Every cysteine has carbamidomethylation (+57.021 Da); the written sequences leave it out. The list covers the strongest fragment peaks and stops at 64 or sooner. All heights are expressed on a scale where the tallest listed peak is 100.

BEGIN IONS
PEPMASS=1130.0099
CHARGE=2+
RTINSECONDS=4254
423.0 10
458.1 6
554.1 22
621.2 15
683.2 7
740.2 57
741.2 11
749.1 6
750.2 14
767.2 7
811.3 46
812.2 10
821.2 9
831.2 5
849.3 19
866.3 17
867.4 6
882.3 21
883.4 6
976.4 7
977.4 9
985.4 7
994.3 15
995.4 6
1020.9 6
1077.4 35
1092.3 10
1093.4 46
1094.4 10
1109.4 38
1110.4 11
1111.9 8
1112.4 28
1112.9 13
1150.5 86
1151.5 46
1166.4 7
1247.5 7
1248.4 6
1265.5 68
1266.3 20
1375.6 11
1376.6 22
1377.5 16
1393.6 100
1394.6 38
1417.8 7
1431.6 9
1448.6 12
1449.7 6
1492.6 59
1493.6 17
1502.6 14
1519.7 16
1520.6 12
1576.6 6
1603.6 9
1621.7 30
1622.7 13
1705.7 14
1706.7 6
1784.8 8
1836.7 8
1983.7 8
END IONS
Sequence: AFAANYEVQDGPNAAGEMFTR
Posterior probability: 0.99
PTMs: none | Chemical formula: C98H143N27O33S | Intensity explained: 89% | Backbone bonds with an ion: 16 of 20 | Neutral mass: 2258.005 Da | Residues whose order the peaks leave open: A1-F2, A4-N5, P12-N13, T20-R21
Fragment matches: b5-NH3 = 458.1, y4 = 554.1, b6-NH3 = 621.2, y5 = 683.2, y6 = 740.2, y6 isotope = 741.2, b7-H2O = 749.1, b7-NH3 = 750.2, b7 = 767.2, y7 = 811.3, y7 isotope = 812.2, b8-NH3 = 849.3, b8 = 866.3, b8 isotope = 867.4, y8 = 882.3, y8 isotope = 883.4, b9-H2O = 976.4, b9-NH3 = 977.4, y18²⁺ = 985.4, b9 = 994.3, b9 isotope = 995.4, y19²⁺ = 1020.9, b10-NH3 = 1092.3, y10 = 1093.4, b10 = 1109.4, b10 isotope = 1110.4, y11 = 1150.5, y11 isotope = 1151.5, b11 = 1166.4, y12-H2O = 1247.5, y12 = 1265.5, y12 isotope = 1266.3, y13-H2O = 1375.6, y13-NH3 = 1376.6, b13 = 1377.5, y13 = 1393.6, y13 isotope = 1394.6, b14-NH3 = 1431.6, b14 = 1448.6, b14 isotope = 1449.7, y14 = 1492.6, y14 isotope = 1493.6, b15-NH3 = 1502.6, b15 = 1519.7, b15 isotope = 1520.6, b16 = 1576.6, y15-H2O = 1603.6, y15 = 1621.7, y15 isotope = 1622.7, b17 = 1705.7, b17 isotope = 1706.7, y16 = 1784.8, b18 = 1836.7, b19 = 1983.7

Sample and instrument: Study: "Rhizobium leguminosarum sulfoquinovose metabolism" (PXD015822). Sample origin: Rhizobium cf. leguminosarum. The sample: material: whole cell lysate; treatment: sulfoquinovose. Proteins were proteolysed with trypsin. MS/MS on LTQ Orbitrap Elite, fragmentation by CID. Fragment masses are of low resolution, good to about 0.5 m/z.